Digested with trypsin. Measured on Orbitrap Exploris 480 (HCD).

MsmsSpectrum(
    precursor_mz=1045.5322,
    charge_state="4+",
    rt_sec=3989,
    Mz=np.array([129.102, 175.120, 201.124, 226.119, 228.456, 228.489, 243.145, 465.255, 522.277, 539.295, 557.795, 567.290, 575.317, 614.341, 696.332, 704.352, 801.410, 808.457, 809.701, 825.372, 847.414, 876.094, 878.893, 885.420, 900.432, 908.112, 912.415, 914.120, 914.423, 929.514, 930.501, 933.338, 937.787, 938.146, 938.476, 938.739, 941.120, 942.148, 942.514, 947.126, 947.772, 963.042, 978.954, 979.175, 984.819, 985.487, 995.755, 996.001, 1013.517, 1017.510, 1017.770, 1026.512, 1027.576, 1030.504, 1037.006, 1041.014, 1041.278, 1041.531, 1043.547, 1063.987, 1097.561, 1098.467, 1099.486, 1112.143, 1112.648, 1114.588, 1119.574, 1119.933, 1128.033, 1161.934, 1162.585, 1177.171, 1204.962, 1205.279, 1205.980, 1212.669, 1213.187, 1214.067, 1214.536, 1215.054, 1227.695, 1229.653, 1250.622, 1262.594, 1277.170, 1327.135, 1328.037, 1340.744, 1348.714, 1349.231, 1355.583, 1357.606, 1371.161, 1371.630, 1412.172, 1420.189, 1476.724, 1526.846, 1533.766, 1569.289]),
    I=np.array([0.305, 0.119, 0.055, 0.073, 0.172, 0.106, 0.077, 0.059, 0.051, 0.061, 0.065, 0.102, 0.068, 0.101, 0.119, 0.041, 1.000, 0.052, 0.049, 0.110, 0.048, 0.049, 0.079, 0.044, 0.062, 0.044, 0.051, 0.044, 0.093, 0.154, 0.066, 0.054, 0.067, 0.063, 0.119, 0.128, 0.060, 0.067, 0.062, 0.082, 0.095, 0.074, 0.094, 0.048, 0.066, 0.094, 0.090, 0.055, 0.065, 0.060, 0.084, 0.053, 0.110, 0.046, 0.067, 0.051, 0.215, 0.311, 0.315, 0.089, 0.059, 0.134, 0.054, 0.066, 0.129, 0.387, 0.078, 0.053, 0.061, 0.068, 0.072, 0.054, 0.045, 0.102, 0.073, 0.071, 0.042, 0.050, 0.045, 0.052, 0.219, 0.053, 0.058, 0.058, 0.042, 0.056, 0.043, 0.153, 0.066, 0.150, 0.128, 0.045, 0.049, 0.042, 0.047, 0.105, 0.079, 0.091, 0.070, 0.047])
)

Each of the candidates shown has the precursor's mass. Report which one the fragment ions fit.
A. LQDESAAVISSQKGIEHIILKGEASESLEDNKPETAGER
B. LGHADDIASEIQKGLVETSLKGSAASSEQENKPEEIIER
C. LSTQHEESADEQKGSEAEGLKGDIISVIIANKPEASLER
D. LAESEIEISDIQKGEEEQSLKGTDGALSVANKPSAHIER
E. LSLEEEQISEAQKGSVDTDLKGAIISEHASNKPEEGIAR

C, sequence LSTQHEESADEQKGSEAEGLKGDIISVIIANKPEASLER. A count of matched b and y ions gives 1 for A, 2 for B, 38 for C, 1 for D and 3 for E.

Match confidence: 99%
Marked peaks: y7 = 801.410, y10 = 1114.588, y9 = 1043.547, p-NH3++++ M+1 = 1041.531, p-NH3++++ = 1041.278, y8 = 929.514, y12 = 1340.744, b10 = 1098.467, y21++ M+1 = 1112.648, b12 = 1355.583, y1 = 175.120, b6 = 696.332, b7 = 825.372, b27++ = 1420.189, b5 = 567.290, y11++ = 614.341, y14 = 1526.846, b20++ = 1063.987, b27+++ = 947.126, b16++ = 878.893, b28++ = 1476.724, int NK = 243.145, y18++ = 963.042, y5 = 575.317, y33+++ = 1161.934, y26++ = 1348.714, b28+++ = 984.819, y21++ = 1112.143, y10++ = 557.795, b21++ = 1128.033, a5 = 539.295, y10-NH3 = 1097.561, y8++ = 465.255, y35+++ = 1250.622, b25++ = 1327.135, b2 = 201.124, y9-NH3 = 1026.512, y23+++ = 808.457, b8 = 912.415, y9++ = 522.277, p-H2O++++ = 1041.014, b23++ = 1214.067, b23+++ = 809.701, y34+++ = 1204.962, b26+++ = 914.120, y6 = 704.352